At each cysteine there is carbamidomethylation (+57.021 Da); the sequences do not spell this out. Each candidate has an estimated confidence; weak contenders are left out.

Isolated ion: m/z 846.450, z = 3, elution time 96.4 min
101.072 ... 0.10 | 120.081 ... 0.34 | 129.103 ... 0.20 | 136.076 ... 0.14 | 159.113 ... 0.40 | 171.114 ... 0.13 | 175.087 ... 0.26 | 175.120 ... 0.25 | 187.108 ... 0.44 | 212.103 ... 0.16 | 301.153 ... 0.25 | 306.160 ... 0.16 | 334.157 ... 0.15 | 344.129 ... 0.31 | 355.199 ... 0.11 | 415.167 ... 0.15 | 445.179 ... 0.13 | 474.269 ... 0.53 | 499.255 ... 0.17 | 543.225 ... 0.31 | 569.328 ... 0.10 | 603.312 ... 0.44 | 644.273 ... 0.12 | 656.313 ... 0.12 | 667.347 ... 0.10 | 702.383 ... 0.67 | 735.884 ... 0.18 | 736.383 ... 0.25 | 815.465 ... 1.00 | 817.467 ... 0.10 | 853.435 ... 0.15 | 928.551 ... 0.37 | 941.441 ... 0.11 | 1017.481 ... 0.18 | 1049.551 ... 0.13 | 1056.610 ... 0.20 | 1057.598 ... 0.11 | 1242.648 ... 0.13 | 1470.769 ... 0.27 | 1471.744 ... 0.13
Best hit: SVNPTPASVITPMDAQILVEGLER - high
Modifications: none; Calculated monoisotopic mass: 2536.3207 Da; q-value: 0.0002; Protein: Uncharacterized protein (AXG93_4492s1540, A0A176W6C3); Organism: Marchantia polymorpha; Residues the ladder does not order: S1-V2, P4-T5, P6-A7, S8-V9, I10-T11, P12-A15, G21-E23
Ion assignments:
mz,ion
175.12,y1
474.27,y4
603.31,y5
702.38,y6
815.47,y7
928.55,y8
1056.61,y9
1470.77,y13
735.88,y13++
187.11,b2
301.15,b3
499.26,b5
667.35,b7
853.44,b9
159.11,a2
171.11,int. GL
212.10,int. NP
344.13,int. PMD
355.20,int. PASV
415.17,int. PMDA
445.18,int. TPMD
543.23,int. PMDAQ
569.33,int. PASVIT
656.31,int. PMDAQI
101.07,immonium Q
736.38,y13++ M+1

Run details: Sample organism: Marchantia polymorpha. Digestion enzyme: trypsin. Data were collected with HCD fragmentation on Q Exactive.